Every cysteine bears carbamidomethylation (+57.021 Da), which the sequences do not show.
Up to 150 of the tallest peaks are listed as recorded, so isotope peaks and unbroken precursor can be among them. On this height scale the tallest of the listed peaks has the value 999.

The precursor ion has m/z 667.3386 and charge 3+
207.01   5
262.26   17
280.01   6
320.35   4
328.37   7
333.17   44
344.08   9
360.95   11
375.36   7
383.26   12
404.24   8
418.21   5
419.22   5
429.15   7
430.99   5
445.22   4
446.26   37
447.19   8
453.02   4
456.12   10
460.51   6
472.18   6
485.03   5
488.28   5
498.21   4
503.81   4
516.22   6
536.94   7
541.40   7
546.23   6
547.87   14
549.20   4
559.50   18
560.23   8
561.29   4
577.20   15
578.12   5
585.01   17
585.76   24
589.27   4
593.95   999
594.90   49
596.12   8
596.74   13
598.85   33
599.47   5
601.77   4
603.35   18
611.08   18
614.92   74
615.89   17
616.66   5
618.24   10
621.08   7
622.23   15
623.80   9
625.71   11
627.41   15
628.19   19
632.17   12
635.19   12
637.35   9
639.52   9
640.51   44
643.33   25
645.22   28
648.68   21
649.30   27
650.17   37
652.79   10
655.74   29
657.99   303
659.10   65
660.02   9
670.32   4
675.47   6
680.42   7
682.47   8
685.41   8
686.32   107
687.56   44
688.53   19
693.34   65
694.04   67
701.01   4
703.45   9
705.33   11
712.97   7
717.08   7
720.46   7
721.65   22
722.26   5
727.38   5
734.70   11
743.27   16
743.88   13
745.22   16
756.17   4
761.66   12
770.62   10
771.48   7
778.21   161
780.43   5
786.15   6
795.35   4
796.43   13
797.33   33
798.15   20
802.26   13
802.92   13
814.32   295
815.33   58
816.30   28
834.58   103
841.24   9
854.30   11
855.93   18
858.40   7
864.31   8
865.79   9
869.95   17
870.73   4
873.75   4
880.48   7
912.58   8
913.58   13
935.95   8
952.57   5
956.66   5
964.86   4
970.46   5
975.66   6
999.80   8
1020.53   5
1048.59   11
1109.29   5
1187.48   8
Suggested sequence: (-17.03)-QKEFVAQPNCQQLLASR (confidence 99%)
Mods: cyclisation to pyroglutamate on the N-terminus; Monoisotopic mass: 1998.9945 Da; Precursor error: -0.3 ppm; Bond coverage: 6 of 16; Stretches of unproven order: Q1-V5, P8-Q12, A15-R17
Ions assigned: 593.95 (y_10++) | 657.99 (y_11++) | 814.32 (b_7+) | 778.21 (b_13++) | 686.32 (b_6+) | 834.58 (b_14++) | 693.34 (y_12++) | 333.17 (y_3+) | 446.26 (y_4+) | 721.65 (b_12++) | 447.19 (y_4+ isotope)

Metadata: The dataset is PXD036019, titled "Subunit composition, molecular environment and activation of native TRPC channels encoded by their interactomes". Organisms in this study: Mus musculus and Rattus norvegicus. Conditions of this sample: material: brain plasma membrane-enriched fraction; genotype: wild type; extract: solubilised in ComplexioLyte CL-47. The proteins had been digested by trypsin. Expect fragment mass errors of up to 0.5 m/z.